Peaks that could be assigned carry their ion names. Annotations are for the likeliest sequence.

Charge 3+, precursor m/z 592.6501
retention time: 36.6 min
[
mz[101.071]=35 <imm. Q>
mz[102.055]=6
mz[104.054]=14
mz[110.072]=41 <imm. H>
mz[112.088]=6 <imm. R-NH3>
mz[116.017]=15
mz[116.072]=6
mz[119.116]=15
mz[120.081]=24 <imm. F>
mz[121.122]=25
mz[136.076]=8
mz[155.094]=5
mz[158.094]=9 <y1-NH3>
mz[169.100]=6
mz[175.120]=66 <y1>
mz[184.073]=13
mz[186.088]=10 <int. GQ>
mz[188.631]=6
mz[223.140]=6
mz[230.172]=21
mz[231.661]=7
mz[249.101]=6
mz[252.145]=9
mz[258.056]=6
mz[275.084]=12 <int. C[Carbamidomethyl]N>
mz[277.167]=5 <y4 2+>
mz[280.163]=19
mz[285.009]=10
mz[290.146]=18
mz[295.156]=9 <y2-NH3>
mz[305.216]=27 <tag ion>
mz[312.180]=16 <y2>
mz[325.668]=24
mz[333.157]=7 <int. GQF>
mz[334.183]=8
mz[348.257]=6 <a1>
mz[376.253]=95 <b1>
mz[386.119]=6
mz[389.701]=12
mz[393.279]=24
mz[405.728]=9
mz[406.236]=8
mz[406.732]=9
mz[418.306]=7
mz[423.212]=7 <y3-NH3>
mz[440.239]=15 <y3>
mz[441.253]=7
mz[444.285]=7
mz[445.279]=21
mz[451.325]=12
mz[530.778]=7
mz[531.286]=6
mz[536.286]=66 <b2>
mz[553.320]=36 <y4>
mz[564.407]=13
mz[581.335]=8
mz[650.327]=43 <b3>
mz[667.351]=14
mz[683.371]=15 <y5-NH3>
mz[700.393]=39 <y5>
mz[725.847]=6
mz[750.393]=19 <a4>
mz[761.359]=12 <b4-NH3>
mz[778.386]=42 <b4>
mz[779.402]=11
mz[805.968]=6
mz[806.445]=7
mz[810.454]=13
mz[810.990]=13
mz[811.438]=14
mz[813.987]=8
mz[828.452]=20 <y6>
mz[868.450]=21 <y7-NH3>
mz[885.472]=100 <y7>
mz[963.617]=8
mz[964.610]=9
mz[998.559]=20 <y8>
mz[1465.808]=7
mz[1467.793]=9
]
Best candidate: [TMTpro]-AC[Carbamidomethyl]NQLGQFLQHR - 99%
PTMs: a TMTpro tag on the N-terminus and carbamidomethylation on C2
Chemical formula: C70[13C]7H123N23[15N]2O21S
Theoretical neutral mass: 1774.9222 Da
Precursor error: +3.5 ppm
Precursor neutral mass: 1774.928 Da

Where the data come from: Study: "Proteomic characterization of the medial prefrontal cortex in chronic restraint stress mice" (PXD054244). In terms of species, the sample is from Mus musculus. Conditions of this sample: material: medial prefrontal cortex. The protease here was trypsin. Acquisition instrument: Orbitrap Fusion Lumos.